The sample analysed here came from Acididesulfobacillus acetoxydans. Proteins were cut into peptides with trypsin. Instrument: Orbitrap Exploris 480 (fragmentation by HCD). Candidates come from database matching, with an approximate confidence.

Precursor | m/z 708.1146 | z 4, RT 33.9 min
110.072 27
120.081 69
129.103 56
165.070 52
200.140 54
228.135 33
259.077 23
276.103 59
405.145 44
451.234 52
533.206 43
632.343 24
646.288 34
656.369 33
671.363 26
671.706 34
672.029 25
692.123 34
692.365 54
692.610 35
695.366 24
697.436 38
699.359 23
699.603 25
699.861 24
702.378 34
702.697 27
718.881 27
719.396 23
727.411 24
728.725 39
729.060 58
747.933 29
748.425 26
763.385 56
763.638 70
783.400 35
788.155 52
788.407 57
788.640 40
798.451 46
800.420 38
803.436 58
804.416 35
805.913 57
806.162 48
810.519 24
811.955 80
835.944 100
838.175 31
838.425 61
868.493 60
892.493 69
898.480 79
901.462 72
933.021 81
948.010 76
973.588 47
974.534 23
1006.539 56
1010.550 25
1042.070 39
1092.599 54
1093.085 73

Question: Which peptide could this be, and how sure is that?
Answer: M(ox)QEQITAM(ox)ELQNLREAIAAHTLSAK
ID confidence: 99%

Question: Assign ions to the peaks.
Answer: 656.369 [y6], 727.411 [y7], 798.451 [y8], 747.933 [y14^2], 811.955 [y15^2], 868.493 [y16^2], 933.021 [y17^2], 1006.539 [y18^2], 671.363 [y18^3], 1042.070 [y19^2], 1092.599 [y20^2], 728.725 [y20^3], 276.103 [b2], 405.145 [b3], 533.206 [b4], 646.288 [b5], 129.103 [y1-18], 200.140 [y2-18], 803.436 [y15-17^2], 974.534 [y18-64^2], 259.077 [b2-17], 110.072 [immonium H], 729.060 [y20^3 M+1]

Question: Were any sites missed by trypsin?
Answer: missed=1; after R14.